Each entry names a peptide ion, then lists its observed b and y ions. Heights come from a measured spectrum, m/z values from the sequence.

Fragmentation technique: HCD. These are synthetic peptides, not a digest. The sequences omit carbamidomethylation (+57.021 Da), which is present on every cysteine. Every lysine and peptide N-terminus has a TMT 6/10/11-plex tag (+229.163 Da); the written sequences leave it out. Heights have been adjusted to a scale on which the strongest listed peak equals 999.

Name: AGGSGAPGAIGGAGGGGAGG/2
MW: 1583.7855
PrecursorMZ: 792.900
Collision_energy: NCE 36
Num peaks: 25
133.061 60 y2
204.098 40 y3
261.119 30 y4
301.207 60 b1
318.141 40 y5
358.229 30 b2
375.162 40 y6
415.250 40 b3
432.184 60 y7
502.282 80 b4
503.221 20 y8
559.304 280 b5
617.264 60 y10
630.341 999 b6
727.394 20 b7
730.348 10 y11
784.415 200 b8
855.452 599 b9
955.459 40 y14
968.536 210 b10
1025.558 80 b11
1082.579 80 b12
1153.616 50 b13
1210.638 20 b14
1267.659 10 b15

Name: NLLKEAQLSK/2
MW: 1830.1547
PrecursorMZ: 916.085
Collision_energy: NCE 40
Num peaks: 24
344.213 909 b1
376.276 999 y1
457.297 749 b2
463.308 539 y2
528.845 50 b5++
564.363 70 b6++
570.381 569 b3
576.392 330 y3
628.392 200 b7++
631.398 50 y7++
687.940 50 y8++
704.450 220 y4
744.482 110 y9++
775.488 410 y5
904.530 360 y6
927.639 549 b4
1056.682 599 b5
1127.719 350 b6
1255.777 400 b7
1261.788 200 y7
1368.861 120 b8
1374.872 70 y8
1455.894 60 b9
1487.956 60 y9

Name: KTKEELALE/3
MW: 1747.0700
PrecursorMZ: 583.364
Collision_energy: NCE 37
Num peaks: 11
148.060 409 y1
261.145 341 y2
294.218 91 b1++
344.742 23 b2++
523.370 45 b3++
587.428 45 b1
587.892 159 b4++
652.413 999 b5++
708.955 750 b6++
744.474 704 b7++
801.016 68 b8++

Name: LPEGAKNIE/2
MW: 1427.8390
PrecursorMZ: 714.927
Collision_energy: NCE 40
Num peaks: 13
343.254 999 b1
440.307 30 b2
527.837 30 b6++
543.803 40 y8++
569.350 110 b3
584.858 180 b7++
626.371 60 b4
697.408 80 b5
732.445 120 y4
803.482 60 y5
860.504 220 y6
989.547 70 y7
1086.599 709 y8

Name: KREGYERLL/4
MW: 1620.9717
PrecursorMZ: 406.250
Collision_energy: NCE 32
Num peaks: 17
132.102 378 y1
245.186 135 y2
248.515 297 b2+++
291.529 216 b3+++
294.218 243 b1++
310.536 189 b4+++
347.200 81 y5++
364.890 162 b5+++
401.287 486 y3
407.905 702 b6+++
459.938 162 b7+++
497.633 54 b8+++
530.330 999 y4
611.353 297 b6++
693.393 297 y5
750.414 351 y6
879.457 108 y7